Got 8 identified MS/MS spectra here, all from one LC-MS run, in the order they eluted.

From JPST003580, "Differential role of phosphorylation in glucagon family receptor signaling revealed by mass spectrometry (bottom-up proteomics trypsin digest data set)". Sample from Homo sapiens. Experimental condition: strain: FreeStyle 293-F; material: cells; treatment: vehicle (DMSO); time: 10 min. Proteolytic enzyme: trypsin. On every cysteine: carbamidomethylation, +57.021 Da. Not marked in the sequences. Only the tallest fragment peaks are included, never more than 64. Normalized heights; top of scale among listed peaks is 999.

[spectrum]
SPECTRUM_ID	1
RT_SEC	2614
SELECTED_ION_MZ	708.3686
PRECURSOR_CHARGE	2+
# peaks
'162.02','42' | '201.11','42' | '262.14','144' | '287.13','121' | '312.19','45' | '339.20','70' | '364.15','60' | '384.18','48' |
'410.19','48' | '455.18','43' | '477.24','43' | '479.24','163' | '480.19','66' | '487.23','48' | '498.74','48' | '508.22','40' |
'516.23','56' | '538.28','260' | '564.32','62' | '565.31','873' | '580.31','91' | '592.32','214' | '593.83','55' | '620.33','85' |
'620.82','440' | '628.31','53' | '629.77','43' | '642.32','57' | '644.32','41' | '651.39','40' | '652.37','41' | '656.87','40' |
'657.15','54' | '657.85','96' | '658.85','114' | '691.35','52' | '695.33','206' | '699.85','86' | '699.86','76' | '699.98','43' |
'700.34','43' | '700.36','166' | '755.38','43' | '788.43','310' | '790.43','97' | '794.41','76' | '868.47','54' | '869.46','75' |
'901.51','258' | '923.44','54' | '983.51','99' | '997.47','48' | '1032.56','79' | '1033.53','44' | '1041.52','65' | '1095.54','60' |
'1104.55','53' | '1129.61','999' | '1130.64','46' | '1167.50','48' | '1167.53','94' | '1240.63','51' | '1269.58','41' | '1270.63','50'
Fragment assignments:
262.14	y2
538.28	y4
788.43	y6
901.51	y7
1032.56	y8
1129.61	y9
565.31	y9 2+
657.85	y11 2+
287.13	b3
384.18	b4
628.31	b6
1041.52	b9
1240.63	y10-NH3
620.33	y10-H2O 2+
620.82	y10-NH3 2+
699.86	parent-NH3 2+
479.24	internal PMIH
592.32	internal PMIHI
Sequences that fit: {"TGQPMIHIYLDK": "firm"}
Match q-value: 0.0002 | Protein match: RNA-binding protein EWS (EWSR1, Q01844) | Protein positions: 393-404 | Taxon: Homo sapiens | Neutral mass: 1414.723 Da

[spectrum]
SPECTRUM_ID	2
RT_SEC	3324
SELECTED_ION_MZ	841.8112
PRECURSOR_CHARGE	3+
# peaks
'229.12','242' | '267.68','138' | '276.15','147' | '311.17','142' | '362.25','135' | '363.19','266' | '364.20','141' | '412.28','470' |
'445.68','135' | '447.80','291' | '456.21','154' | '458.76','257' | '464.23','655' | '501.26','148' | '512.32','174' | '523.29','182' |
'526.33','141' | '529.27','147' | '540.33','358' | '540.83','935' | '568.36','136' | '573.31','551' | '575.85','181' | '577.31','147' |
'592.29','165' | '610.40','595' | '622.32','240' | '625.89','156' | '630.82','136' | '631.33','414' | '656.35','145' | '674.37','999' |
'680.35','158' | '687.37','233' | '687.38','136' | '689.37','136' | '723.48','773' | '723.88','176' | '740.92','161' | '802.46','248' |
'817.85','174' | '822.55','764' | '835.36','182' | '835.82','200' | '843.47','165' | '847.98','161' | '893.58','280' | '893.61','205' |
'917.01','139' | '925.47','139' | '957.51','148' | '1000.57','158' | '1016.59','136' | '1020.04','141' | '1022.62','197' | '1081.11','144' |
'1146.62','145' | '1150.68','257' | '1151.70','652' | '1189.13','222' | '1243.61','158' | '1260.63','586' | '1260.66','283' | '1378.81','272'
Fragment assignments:
276.15	y2
363.19	y3
464.23	y4
577.31	y5
674.37	y6
802.46	y7
458.76	y8 2+
573.31	y10 2+
1260.63	y11
630.82	y11 2+
687.37	y12 2+
957.51	y18 2+
610.40	b5
723.48	b6
362.25	b6 2+
822.55	b7
893.58	b8
1022.62	b9
540.33	b10 2+
1150.68	b11
575.85	b11 2+
1378.81	b13
1081.11	b20 2+
1189.13	b22 2+
656.35	y6-H2O
1243.61	y11-NH3
622.32	y11-NH3 2+
917.01	b17-NH3 2+
835.82	parent-H2O 3+
229.12	internal ID
Sequences that fit: {"RLNIIIVAEGAIDTQNKPITSEK": "firm"}
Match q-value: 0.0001 | Protein match: ATP-dependent 6-phosphofructokinase, platelet type (PFKP, Q01813) | Protein positions: 265-287 | Taxon: Homo sapiens | Neutral mass: 2522.412 Da

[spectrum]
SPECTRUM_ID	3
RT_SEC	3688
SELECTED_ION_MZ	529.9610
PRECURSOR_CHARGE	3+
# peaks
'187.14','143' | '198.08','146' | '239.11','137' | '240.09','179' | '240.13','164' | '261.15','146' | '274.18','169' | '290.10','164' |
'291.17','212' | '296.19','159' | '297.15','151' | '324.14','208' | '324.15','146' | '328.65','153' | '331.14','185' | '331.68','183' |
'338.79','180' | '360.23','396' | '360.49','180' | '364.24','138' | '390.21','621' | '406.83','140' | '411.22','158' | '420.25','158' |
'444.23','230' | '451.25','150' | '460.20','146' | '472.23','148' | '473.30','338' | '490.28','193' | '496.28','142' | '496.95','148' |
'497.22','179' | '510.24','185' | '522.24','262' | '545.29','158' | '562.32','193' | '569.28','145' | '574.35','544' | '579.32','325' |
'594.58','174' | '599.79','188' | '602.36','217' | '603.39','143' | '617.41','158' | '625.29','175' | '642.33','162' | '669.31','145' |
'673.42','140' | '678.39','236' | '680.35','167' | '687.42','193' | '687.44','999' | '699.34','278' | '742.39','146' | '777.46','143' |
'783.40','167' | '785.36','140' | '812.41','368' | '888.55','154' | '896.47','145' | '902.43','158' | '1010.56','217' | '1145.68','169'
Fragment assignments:
261.15	y2
360.23	y3
473.30	y4
574.35	y5
687.44	y6
331.14	b3
444.23	b4
785.36	b7-NH3
Sequences that fit: {"VACITEQVLTLVNK": "firm"}
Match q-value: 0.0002 | Protein match: Dolichyl-diphosphooligosaccharide--protein glycosyltransferase subunit 1 (RPN1, P04843) | Protein positions: 475-488 | Taxon: Homo sapiens | Neutral mass: 1586.861 Da

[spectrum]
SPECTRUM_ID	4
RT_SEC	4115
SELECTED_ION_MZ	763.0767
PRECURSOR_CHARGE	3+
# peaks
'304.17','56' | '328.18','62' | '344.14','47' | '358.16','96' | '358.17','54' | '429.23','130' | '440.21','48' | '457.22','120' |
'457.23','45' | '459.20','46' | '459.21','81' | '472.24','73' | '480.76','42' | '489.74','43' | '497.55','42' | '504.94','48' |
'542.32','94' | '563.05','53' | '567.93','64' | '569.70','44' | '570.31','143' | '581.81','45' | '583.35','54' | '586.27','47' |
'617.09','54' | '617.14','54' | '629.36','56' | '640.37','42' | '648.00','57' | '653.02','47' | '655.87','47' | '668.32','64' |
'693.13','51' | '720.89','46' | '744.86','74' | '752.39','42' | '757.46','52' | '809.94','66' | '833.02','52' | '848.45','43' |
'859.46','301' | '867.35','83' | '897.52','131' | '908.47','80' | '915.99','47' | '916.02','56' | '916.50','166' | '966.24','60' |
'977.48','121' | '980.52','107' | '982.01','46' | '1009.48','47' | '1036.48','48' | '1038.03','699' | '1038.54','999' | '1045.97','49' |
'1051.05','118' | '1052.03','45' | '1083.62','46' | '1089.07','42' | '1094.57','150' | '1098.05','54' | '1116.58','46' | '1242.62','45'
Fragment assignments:
848.45	y7
977.48	y8
752.39	y13 2+
859.46	y15 2+
916.02	y16 2+
980.52	y17 2+
1038.03	y18 2+
1094.57	y19 2+
328.18	b3
457.23	b4
570.31	b5
655.87	b12 2+
429.23	a4
542.32	a5
459.21	internal DELT
1038.54	y18 2+ M+1
Sequences that fit: {"VLDELTLARADLEMQIESLK": "good"}
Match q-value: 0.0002 | Protein match: Keratin, type I cytoskeletal 14 (KRT14, P02533) | Protein positions: 224-243 | Taxon: Homo sapiens | Neutral mass: 2286.208 Da

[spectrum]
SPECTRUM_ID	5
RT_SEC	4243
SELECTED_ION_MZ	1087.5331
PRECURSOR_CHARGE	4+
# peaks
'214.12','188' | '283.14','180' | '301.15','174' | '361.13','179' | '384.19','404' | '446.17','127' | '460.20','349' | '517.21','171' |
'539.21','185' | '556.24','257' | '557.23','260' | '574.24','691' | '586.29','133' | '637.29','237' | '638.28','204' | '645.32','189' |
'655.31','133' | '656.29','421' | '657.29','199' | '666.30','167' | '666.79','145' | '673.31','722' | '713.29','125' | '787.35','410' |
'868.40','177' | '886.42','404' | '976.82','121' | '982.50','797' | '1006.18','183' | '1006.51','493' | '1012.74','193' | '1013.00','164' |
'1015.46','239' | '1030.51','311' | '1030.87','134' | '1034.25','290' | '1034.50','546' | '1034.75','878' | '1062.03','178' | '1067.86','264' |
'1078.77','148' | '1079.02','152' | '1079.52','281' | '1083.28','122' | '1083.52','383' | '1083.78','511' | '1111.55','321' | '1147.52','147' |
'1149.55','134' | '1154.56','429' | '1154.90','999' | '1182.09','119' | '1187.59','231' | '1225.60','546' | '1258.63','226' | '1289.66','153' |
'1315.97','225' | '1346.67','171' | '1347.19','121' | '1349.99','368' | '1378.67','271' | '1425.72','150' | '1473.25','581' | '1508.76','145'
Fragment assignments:
1182.09	y19 2+
1346.67	y22 2+
1473.25	y25 2+
982.50	y25 3+
1508.76	y26 2+
1006.18	y26 3+
1067.86	y28 3+
1111.55	y29 3+
1154.56	y30 3+
1187.59	y31 3+
1225.60	y32 3+
1258.63	y33 3+
1315.97	y35 3+
1378.67	y37 3+
1034.25	y37 4+
214.12	b2
301.15	b3
574.24	b6
673.31	b7
787.35	b8
886.42	b9
1015.46	b10
283.14	b3-H2O
384.19	b4-H2O
556.24	b6-H2O
868.40	b9-H2O
645.32	a7
1083.28	parent-NH3 4+
361.13	internal STGD
446.17	internal EMNA
1006.51	y26 3+ M+1
1034.50	y37 4+ M+1
1034.75	y37 4+ M+2
1083.52	parent-NH3 4+ M+1
1083.78	parent-NH3 4+ M+2
1154.90	y30 3+ M+1
Sequences that fit: {"NVSTGDVNVEMNAAPGVDLTQLLNNMRSQYEQLAEQNRK": "good"}
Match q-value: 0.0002 | Protein match: Keratin, type I cytoskeletal 10 (KRT10, P13645) | Protein positions: 296-334 | Taxon: Homo sapiens | Neutral mass: 4346.103 Da

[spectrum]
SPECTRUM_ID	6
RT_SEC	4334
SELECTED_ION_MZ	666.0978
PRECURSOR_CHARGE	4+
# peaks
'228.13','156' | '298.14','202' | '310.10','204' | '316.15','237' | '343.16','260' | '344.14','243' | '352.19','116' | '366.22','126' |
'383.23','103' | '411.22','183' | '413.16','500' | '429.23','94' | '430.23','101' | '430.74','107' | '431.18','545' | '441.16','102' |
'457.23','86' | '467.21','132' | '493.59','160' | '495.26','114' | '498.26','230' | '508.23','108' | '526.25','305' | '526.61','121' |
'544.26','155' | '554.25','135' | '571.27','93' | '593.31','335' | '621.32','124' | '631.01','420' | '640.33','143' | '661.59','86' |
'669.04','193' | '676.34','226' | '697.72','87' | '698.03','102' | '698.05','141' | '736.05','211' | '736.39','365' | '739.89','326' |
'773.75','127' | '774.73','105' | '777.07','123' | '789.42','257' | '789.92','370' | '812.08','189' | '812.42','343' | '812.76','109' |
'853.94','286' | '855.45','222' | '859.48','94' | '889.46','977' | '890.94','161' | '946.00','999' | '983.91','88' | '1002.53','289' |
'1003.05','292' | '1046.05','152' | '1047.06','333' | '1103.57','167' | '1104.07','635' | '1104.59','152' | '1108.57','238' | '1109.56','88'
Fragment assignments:
859.48	y7
430.23	y7 2+
640.33	y10 2+
739.89	y12 2+
493.59	y12 3+
789.42	y13 2+
526.61	y13 3+
853.94	y14 2+
889.46	y15 2+
593.31	y15 3+
946.00	y16 2+
631.01	y16 3+
1002.53	y17 2+
1046.05	y18 2+
697.72	y18 3+
1103.57	y19 2+
736.05	y19 3+
773.75	y20 3+
812.08	y21 3+
228.13	b2
343.16	b3
571.27	b5
554.25	b5-NH3
661.59	parent-H2O 4+
298.14	internal LDS-H2O
316.15	internal LDS
344.14	internal DLD
429.23	internal LDSI
431.18	internal DLDS
698.05	y18 3+ M+1
736.39	y19 3+ M+1
789.92	y13 2+ M+1
812.42	y21 3+ M+1
Sequences that fit: {"NLDLDSIIAEVKAQYEEIAQRSR": "firm"}
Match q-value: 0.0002 | Neutral mass: 2660.362 Da

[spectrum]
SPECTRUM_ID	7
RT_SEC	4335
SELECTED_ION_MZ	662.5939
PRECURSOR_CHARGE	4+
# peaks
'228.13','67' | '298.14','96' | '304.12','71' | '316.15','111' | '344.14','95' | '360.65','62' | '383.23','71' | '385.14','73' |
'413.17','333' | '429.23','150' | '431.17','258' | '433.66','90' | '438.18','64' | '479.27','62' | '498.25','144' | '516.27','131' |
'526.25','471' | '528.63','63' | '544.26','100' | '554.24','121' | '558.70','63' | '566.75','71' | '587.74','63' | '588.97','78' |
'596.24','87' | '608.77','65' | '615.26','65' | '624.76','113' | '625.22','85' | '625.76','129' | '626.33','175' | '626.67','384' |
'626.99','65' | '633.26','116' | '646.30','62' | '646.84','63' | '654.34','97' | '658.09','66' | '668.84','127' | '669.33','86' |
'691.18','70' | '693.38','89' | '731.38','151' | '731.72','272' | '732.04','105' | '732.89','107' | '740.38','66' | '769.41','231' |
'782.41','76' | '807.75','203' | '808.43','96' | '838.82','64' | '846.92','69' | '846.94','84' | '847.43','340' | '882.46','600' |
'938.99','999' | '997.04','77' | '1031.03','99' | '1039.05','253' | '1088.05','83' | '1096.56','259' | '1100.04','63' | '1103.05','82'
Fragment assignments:
668.84	y11 2+
732.89	y12 2+
782.41	y13 2+
846.94	y14 2+
882.46	y15 2+
938.99	y16 2+
626.33	y16 3+
1039.05	y18 2+
1096.56	y19 2+
731.38	y19 3+
228.13	b2
1088.05	y19-NH3 2+
554.24	b5-NH3
658.09	parent-H2O 4+
298.14	internal LDS-H2O
316.15	internal LDS
429.23	internal LDSI
626.67	y16 3+ M+1
731.72	y19 3+ M+1
Sequences that fit: {"NLDLDSIIAEVKAQYEEIANRSR": "good"}
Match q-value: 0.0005 | Protein match: Keratin, type II cytoskeletal 5 (KRT5, P13647) | Protein positions: 332-354 | Taxon: Homo sapiens | Neutral mass: 2646.346 Da

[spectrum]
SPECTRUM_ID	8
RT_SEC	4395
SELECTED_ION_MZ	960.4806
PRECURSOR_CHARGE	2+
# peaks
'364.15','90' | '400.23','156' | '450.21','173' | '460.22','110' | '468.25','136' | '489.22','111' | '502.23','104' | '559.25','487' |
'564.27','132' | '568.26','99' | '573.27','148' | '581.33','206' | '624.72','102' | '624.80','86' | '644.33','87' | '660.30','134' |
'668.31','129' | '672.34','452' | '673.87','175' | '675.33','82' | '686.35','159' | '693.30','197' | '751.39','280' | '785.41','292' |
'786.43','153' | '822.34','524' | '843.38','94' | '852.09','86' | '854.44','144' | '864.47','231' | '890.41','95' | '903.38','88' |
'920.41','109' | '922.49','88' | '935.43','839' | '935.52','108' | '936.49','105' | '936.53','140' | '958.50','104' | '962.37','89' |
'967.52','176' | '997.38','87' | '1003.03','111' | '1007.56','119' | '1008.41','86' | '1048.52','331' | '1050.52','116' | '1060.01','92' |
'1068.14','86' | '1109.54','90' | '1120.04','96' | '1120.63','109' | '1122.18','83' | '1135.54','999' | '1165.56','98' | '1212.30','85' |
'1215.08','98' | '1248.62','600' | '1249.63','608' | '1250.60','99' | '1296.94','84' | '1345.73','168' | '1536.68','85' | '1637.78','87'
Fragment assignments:
450.21	y4
564.27	y5
693.30	y6
822.34	y7
935.43	y8
1048.52	y9
1135.54	y10
1248.62	y11
559.25	b5
672.34	b6
785.41	b7
854.44	b8-H2O
967.52	b9-H2O
502.23	internal DCII
1249.63	y11 M+1
Sequences that fit: {"AIVDCIISIIEENSESK": "firm"}
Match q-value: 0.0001 | Protein match: Coatomer subunit gamma-1 (COPG1, Q9Y678) | Protein positions: 416-432 | Taxon: Homo sapiens | Neutral mass: 1918.947 Da